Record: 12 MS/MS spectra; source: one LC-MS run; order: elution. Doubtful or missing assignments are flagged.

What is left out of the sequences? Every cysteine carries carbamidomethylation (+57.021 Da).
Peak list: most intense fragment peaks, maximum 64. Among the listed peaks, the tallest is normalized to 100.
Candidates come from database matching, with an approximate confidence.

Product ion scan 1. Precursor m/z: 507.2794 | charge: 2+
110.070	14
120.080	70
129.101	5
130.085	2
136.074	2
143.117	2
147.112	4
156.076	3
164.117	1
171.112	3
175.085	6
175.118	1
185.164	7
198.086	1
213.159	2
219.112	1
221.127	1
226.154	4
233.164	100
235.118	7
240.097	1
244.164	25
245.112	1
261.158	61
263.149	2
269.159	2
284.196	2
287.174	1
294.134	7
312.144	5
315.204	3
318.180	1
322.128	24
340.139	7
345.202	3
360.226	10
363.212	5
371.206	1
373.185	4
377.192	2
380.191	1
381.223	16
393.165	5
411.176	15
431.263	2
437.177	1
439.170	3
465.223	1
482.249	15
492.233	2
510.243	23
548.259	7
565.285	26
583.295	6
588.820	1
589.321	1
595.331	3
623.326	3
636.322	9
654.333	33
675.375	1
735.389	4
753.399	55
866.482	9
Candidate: FLVAW[Oxidation]HPK
P(correct): 0.75
Identified fragments: 233.16: a2+ | 120.08: imm. F | 261.16: b2+ | 753.40: y6+ | 654.33: y5+ | 565.29: y4-H2O+ | 244.16: y2+ | 510.24: int. VAW[Oxidation]H | 381.22: y3+ | 411.18: int. AW[Oxidation]H | 110.07: imm. H | 360.23: b3+ | 866.48: y7+ | 340.14: int. W[Oxidation]H | 235.12: int. HP | 185.16: int. LV-CO | 583.30: y4+ | 363.21: y3-H2O+ | 129.10: y1-H2O+ | 312.14: int. W[Oxidation]H-CO | 147.11: y1+ | 373.19: int. VAW[Oxidation] | 226.15: y2-H2O+ | 171.11: int. VA | 213.16: int. LV | 143.12: int. VA-CO | 284.20: int. LVA | 130.09: y1-NH3+ | 431.26: b4+

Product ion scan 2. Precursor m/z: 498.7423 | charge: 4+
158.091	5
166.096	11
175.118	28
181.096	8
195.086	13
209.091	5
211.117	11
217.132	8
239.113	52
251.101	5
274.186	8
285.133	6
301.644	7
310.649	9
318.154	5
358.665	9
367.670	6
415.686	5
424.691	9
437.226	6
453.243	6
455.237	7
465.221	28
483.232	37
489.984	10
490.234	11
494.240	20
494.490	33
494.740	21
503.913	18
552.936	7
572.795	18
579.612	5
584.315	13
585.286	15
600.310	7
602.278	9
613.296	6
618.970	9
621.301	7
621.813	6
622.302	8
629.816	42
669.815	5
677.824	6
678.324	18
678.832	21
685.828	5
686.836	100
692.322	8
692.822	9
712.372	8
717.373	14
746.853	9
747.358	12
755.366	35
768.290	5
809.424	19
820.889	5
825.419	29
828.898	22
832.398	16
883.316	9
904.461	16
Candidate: HTPFHNNYRP[Oxidation]QFYVR
P(correct): 0.70
Identified fragments: 686.84: y10++ | 239.11: b2+ | 629.82: y9++ | 483.23: b4+ | 755.37: y11++ | 494.49: prec-NH3++++ | 825.42: y6+ | 465.22: b4-H2O+ | 175.12: y1+ | 828.90: y12++ | 494.74: prec-NH3++++ M+1 | 494.24: prec-H2O++++ | 572.80: y8++ | 678.32: y10-NH3++ | 503.91: y11+++ | 585.29: y13+++ | 584.32: y4+ | 747.36: y11-NH3++ M+1 | 211.12: a2+ | 618.97: y14+++ | 602.28: b5-H2O+ | 746.85: y11-NH3++ | 358.67: b6-H2O++ | 424.69: b7++ | 310.65: b5++ | 274.19: y2+ | 712.37: y5+ | 455.24: a4+ | 552.94: y12+++ | 301.64: b5-H2O++ | 621.30: y9-NH3++ | 285.13: int. FH | 367.67: b6++ | 415.69: b7-H2O++ | 318.15: b3-H2O+ | 158.09: y1-NH3+

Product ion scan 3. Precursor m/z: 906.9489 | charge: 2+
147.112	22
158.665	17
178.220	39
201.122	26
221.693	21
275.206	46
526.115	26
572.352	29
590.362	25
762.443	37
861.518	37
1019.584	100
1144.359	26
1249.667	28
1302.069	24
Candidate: LSDTM[Oxidation]TEGTVATW[Oxidation]LKK
P(correct): 0.70
Identified fragments: 1019.58: y9+ | 275.21: y2+ | 762.44: y6+ | 861.52: y7+ | 572.35: y4-H2O+ | 1249.67: y11+ | 201.12: b2+ | 590.36: y4+ | 147.11: y1+

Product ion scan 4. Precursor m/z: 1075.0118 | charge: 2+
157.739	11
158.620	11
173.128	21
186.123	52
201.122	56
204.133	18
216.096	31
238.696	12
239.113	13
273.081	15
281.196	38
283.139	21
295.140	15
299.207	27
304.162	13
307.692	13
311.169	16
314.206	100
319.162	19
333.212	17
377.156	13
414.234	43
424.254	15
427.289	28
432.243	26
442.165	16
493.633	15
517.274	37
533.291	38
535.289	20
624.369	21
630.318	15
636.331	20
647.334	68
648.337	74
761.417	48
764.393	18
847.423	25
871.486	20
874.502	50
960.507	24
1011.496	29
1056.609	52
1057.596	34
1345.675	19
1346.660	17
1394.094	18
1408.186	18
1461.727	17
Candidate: GKLDYYEQQIM[Oxidation]QTW[Oxidation]SVK
P(correct): 0.40
Identified fragments: 186.12: b2+ | 414.23: b4+ | 281.20: b3-H2O+ | 517.27: y4-H2O+ | 299.21: b3+ | 847.42: y7-CH4SO+ | 960.51: y8-CH4SO+ | 535.29: y4+ | 636.33: y5+ | 1345.68: y11-CH4SO+ | 764.39: y6+ | 333.21: y3+

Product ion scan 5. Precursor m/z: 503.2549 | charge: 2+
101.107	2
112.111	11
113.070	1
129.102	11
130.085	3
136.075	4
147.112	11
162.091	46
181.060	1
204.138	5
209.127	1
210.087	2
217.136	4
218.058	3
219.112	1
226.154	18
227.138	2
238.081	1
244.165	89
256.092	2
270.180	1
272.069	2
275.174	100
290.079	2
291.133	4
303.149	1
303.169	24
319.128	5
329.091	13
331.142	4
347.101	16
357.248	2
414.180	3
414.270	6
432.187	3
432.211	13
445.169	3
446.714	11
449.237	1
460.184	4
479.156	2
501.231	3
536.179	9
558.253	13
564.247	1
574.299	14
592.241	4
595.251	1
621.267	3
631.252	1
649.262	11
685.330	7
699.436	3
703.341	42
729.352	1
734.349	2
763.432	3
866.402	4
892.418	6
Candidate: [Delta:H(2)C(2)]-LYECGLPK
P(correct): 0.75
Identified fragments: 275.17: a2+ | 244.17: y2+ | 703.34: y6+ | 303.17: b2+ | 226.15: y2-H2O+ | 347.10: int. ECG | 574.30: y5+ | 432.21: b3+ | 329.09: int. ECG-H2O | 112.11: a1+ | 129.10: y1-H2O+ | 649.26: b5+ | 147.11: y1+ | 685.33: y6-H2O+ | 414.27: y4+ | 136.08: imm. Y | 592.24: b4+ | 866.40: y7+ | 460.18: int. ECGL | 331.14: int. CGL | 218.06: int. CG | 130.09: y1-NH3+ | 621.27: a5+ | 357.25: y3+ | 272.07: int. EC-H2O | 101.11: imm. K | 290.08: int. EC | 227.14: y2-NH3+ | 564.25: a4+ | 631.25: b5-H2O+

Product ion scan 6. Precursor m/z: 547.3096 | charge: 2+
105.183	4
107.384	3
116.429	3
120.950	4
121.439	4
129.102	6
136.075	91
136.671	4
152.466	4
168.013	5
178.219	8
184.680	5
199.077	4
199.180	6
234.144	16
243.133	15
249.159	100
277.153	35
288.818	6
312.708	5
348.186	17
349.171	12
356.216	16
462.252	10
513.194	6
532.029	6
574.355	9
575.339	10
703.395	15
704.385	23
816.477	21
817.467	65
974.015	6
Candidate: YLIELIN[Deamidated]SK
P(correct): 0.95
Taxon: Flavobacterium johnsoniae
Identified fragments: 249.16: a2+ | 136.08: imm. Y | 817.47: y7+ | 277.15: b2+ | 704.39: y6+ | 356.22: int. LIE | 234.14: y2+ | 243.13: int. IE | 349.17: y3+ | 462.25: y4+ | 575.34: y5+ | 129.10: y1-H2O+

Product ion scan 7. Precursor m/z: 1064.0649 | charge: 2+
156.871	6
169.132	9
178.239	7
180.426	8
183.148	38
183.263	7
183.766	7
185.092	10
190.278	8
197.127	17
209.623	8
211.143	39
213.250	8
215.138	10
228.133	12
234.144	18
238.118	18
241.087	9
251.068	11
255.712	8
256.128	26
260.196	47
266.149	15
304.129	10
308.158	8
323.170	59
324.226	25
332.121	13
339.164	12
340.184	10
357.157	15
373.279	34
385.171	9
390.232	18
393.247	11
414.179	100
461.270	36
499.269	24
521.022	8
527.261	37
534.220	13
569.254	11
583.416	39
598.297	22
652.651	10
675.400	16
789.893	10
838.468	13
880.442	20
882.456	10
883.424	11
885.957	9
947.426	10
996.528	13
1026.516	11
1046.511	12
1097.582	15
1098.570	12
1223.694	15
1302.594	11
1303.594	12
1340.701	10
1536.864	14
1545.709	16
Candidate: [Delta:H(2)C(2)]-IGCGLAGGKWEM[Oxidation]IEPIILK
P(correct): 0.90
Taxon: Flavobacterium johnsoniae
Identified fragments: 414.18: b4+ | 260.20: y2+ | 583.42: y5+ | 527.26: b5+ | 373.28: y3+ | 324.23: int. PII | 499.27: a5+ | 598.30: b6+ | 197.13: b2+ | 1223.69: y10-CH4SO+ | 357.16: b3+ | 1536.86: y14-CH4SO+ | 1303.59: b12+ M+1 | 1026.52: b10+ | 1302.59: b12+ | 340.18: int. IEP | 169.13: a2+

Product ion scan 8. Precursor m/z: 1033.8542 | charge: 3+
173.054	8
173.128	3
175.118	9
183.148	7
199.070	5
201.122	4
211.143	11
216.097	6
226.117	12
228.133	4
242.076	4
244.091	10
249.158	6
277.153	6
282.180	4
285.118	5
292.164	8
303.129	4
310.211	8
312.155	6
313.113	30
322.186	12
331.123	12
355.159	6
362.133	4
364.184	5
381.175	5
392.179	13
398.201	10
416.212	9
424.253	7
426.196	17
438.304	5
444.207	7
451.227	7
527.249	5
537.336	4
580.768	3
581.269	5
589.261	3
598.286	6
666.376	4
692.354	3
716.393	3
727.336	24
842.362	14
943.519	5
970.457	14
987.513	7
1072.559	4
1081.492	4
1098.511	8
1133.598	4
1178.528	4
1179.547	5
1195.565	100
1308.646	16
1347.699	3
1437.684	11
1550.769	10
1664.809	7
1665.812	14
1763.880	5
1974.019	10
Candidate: N[Deamidated]GASIYIDYKPLVNLEIPQKDFEEFR
P(correct): 0.98
Taxon: Flavobacterium johnsoniae
Identified fragments: 1195.57: y9+ | 313.11: b4-H2O+ | 727.34: y5+ | 426.20: b5-H2O+ | 1308.65: y10+ | 842.36: y6+ | 970.46: y7+ | 392.18: int. YID | 331.12: b4+ | 322.19: y2+ | 226.12: y3++ | 211.14: int. PL | 1437.68: y11+ | 244.09: b3+ | 1550.77: y12+ | 1974.02: y16+ | 175.12: y1+ | 416.21: a5+ | 173.05: b2+ | 1098.51: y8+ | 292.16: int. YK | 310.21: int. PLV | 444.21: b5+ | 451.23: y3+ | 183.15: int. PL-CO | 424.25: int. PLVN | 1664.81: y13+ | 987.51: y16++ | 249.16: int. IY-CO | 598.29: y9++ | 216.10: a3+ | 277.15: int. IY | 1763.88: y14+ | 364.18: int. SIY | 438.30: int. KPLV | 228.13: int. NL | 666.38: int. PLVNLE | 201.12: int. SI | 303.13: a4+ | 537.34: int. PLVNL | 1081.49: y8-NH3+ | 589.26: b6-H2O+ | 173.13: int. SI-CO

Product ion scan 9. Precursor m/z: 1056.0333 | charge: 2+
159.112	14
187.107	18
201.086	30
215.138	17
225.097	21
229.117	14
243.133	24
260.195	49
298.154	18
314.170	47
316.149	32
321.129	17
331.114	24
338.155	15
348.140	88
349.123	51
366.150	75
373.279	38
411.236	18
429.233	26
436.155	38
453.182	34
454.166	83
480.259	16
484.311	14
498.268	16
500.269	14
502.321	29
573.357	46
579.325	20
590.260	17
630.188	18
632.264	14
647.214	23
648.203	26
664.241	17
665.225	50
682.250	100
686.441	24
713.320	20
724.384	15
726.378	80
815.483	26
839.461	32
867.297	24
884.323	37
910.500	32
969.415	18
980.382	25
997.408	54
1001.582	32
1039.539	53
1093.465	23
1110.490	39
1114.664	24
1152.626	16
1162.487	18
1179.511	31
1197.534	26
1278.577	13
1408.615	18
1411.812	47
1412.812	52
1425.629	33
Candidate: NNHSNDW[Oxidation]LLSVEIAELLK
P(correct): 0.90
Taxon: Flavobacterium johnsoniae
Identified fragments: 682.25: b6+ | 348.14: b3-H2O+ | 454.17: int. HSND | 366.15: b3+ | 997.41: b8+ | 1412.81: y12-H2O+ M+1 | 349.12: b3-NH3+ | 665.23: b6-NH3+ | 260.20: y2+ | 1411.81: y12-H2O+ | 314.17: int. EIA | 573.36: y5+ | 1110.49: b9+ | 373.28: y3+ | 436.16: b4-NH3+ | 884.32: b7+ | 453.18: b4+ | 1425.63: b12+ | 1001.58: y9+ | 316.15: int. SVE | 1179.51: b10-H2O+ | 201.09: int. AE | 502.32: y4+ | 429.23: int. LSVE | 815.48: y7+ | 980.38: b8-NH3+ | 867.30: b7-NH3+ | 686.44: y6+ | 243.13: int. EI | 1114.66: y10+ | 1093.47: b9-NH3+ | 225.10: int. HS | 713.32: b12++ | 1408.62: b12-NH3+ | 187.11: int. SV | 969.42: a8+ | 590.26: b10-H2O++ | 215.14: int. EI-CO | 664.24: b6-H2O+ | 338.16: a3+ | 159.11: int. SV-CO | 484.31: y4-H2O+ | 229.12: int. VE | 1278.58: b11-H2O+

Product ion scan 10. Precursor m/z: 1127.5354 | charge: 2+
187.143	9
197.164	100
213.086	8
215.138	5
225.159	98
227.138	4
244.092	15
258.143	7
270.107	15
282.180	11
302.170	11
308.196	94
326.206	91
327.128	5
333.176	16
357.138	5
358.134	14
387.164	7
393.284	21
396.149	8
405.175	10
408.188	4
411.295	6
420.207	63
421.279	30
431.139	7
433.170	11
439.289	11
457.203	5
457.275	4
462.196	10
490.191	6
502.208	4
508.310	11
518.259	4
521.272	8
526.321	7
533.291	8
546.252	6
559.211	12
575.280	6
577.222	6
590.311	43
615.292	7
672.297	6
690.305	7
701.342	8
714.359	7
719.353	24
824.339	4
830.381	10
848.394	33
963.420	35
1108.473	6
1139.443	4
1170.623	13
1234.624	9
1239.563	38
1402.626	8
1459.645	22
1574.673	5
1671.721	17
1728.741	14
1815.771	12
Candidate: [Delta:H(2)C(2)]-VVTLSGPDGYIYDEEGISGEK
P(correct): 0.85
Taxon: Flavobacterium johnsoniae
Identified fragments: 197.16: a2+ | 225.16: b2+ | 308.20: b3-H2O+ | 326.21: b3+ | 420.21: y4+ | 590.31: y6+ | 1239.56: y11+ | 963.42: y9+ | 848.39: y8+ | 421.28: b4-H2O+ | 719.35: y7+ | 1459.65: y13+ | 1671.72: y15+ | 333.18: y3+ | 270.11: int. GPD | 1728.74: y16+ | 1815.77: y17+ | 439.29: b4+ | 302.17: int. TLS | 433.17: int. PDGY | 508.31: b5-H2O+ | 830.38: y8-H2O+ | 187.14: int. TL-CO | 701.34: y7-H2O+ | 533.29: y5+ | 1402.63: y12+ | 213.09: int. PD | 258.14: y2-H2O+ | 431.14: int. DEEG | 526.32: b5+ | 546.25: int. PDGYI | 411.30: a4+ | 1108.47: y10-H2O+ | 215.14: int. TL | 1574.67: y14+ | 327.13: int. GPDG | 357.14: int. SGPD

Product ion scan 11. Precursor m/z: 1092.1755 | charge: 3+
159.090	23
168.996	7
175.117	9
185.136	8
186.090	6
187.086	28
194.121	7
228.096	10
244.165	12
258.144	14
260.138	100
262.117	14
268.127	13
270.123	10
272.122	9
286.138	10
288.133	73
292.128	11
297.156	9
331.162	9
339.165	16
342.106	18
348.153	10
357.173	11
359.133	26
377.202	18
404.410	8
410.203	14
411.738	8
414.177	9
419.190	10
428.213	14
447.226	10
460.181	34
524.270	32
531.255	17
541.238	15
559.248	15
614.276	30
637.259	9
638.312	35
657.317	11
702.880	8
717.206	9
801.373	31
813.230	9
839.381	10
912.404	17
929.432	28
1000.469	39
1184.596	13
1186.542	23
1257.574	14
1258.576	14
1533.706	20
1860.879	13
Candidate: TWGDVPSTAAADKN[Deamidated]GVAVFEAWAQYNFTEK
P(correct): 0.90
Taxon: Flavobacterium johnsoniae
Identified fragments: 260.14: a2+ | 288.13: b2+ | 1000.47: y8+ | 638.31: y5+ | 460.18: b4+ | 524.27: y4+ | 801.37: y6+ | 929.43: y7+ | 359.13: int. WGD | 159.09: imm. W | 1186.54: y9+ | 1533.71: y12+ | 377.20: y3+ | 912.40: y7-NH3+ | 531.26: a5+ | 541.24: b5-H2O+ | 559.25: b5+ | 428.21: int. PSTAA | 258.14: y2-H2O+ | 1258.58: y10+ M+1 | 262.12: int. NF | 1257.57: y10+ | 268.13: int. PST-H2O | 357.17: int. PSTA | 292.13: int. QY | 348.15: int. FEA | 270.12: b2-H2O+ | 286.14: int. PST | 272.12: int. GDV | 331.16: int. STAA

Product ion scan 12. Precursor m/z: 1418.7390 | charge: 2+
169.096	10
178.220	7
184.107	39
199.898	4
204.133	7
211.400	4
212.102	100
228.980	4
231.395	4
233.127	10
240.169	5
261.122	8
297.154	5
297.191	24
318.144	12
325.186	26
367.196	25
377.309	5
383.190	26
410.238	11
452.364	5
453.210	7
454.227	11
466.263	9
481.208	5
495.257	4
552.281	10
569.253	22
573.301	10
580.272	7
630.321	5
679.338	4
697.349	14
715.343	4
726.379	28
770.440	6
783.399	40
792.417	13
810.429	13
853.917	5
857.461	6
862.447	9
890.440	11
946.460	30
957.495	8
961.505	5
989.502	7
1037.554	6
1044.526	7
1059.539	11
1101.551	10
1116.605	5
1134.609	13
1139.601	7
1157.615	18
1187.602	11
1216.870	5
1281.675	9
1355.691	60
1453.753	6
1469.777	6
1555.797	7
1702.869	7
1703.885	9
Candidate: [Delta:H(2)C(2)]-NALPAVDADKLFSLPAGAIYGPYVYGK
P(correct): 0.85
Taxon: Flavobacterium johnsoniae
Identified fragments: 212.10: b2+ | 1355.69: y13+ | 783.40: y7+ | 184.11: a2+ | 946.46: y8+ | 726.38: y6+ | 325.19: b3+ | 383.19: int. PAVD | 367.20: y3+ | 297.19: a3+ | 569.25: int. PAVDAD | 1134.61: b11+ | 318.14: int. YGP | 410.24: int. PAGAI | 1187.60: y11+ | 454.23: int. PAVDA | 1059.54: y9+ | 233.13: int. PY-CO | 169.10: int. PA | 573.30: int. PAGAIY | 1703.89: y16+ M+1 | 466.26: y4+ | 1281.68: b12+ | 261.12: int. PY | 204.13: y2+ | 580.27: int. PYVYG | 1555.80: y15+ | 1702.87: y16+ | 1116.61: b11-H2O+ | 481.21: int. YGPY | 297.15: int. PAGA

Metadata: The specimen is from Flavobacterium johnsoniae UW101. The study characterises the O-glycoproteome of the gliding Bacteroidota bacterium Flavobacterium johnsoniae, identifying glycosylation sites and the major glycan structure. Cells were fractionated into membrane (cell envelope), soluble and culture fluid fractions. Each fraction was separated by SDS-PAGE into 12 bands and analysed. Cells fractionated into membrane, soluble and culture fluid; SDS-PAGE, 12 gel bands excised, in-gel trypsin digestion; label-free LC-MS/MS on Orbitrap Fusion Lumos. Protease used: trypsin. Measurements were performed with Orbitrap Fusion Lumos as the instrument.